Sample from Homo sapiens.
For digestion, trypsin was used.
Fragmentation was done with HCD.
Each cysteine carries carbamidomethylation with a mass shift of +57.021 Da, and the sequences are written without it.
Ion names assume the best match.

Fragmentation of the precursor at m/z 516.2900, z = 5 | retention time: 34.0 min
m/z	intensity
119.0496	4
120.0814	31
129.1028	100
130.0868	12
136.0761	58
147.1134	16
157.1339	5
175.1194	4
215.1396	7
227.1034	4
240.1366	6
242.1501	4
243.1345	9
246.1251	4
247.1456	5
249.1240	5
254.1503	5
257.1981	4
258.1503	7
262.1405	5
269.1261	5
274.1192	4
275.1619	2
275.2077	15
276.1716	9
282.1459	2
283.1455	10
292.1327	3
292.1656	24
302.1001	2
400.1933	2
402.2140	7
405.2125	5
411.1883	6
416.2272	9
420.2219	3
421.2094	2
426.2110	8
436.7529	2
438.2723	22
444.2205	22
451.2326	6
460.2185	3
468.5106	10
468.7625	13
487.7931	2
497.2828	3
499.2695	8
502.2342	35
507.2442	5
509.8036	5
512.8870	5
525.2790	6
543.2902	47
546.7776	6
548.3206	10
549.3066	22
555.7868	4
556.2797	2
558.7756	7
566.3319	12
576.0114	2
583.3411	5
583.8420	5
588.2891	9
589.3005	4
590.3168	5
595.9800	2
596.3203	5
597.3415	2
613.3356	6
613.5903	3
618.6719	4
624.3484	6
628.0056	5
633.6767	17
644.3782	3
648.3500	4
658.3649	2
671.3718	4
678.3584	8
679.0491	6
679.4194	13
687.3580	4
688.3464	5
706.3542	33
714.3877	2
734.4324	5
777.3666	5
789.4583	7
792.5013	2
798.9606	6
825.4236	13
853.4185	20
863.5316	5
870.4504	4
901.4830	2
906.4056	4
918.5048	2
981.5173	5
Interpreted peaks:
- y1 +K, 147.1134
- y2 +K, 275.2077
- y3 +Y, 438.2723
- y4 +Q, 566.3319
- y5 +L, 679.4194
- y6 +L, 792.5013
- y7 +A, 863.5316
- y12²⁺, 734.4324
- y13²⁺ +E, 798.9606
- y16³⁺ +YFK, 679.0491
- b4, 444.2205
- b5 +V, 543.2902
- b6 +Y, 706.3542
- b7 +F, 853.4185
- b8 +K, 981.5173
- b9²⁺ +E, 555.7868
- b11²⁺ +GK, 648.3500
- b15³⁺, 595.9800
- b16³⁺ +L, 633.6767
- b17³⁺ +L, 671.3718
- y1-H2O, 129.1028
- y1-NH3, 130.0868
- y2-H2O, 257.1981
- y4-H2O, 548.3206
- y4-NH3, 549.3066
- y8-NH3²⁺, 487.7931
- b2-NH3, 269.1261
- b4-H2O, 426.2110
- b5-H2O, 525.2790
- b6-H2O, 688.3464
- b9-H2O²⁺, 546.7776
- a4, 416.2272
- a6, 678.3584
- a7, 825.4236
- precursor-NH3⁵⁺, 512.8870
- LQ internal, 242.1501
- FK internal, 276.1716
- KY internal, 292.1656
- FKE internal, 405.2125
- YKQ internal, 420.2219
- GTVY internal, 421.2094
- F immonium, 120.0814
- Y immonium, 136.0761
Possible sequences:
1) ERGTVYFKEGKYKQALLQYKK (confidence 99%)
PTMs: none; Theoretical neutral mass: 2576.4115 Da; Precursor error: +0.8 ppm; Backbone bonds with an ion: 14 of 20; Protein: Peptidyl-prolyl cis-trans isomerase FKBP4 (FKBP4, Q02790)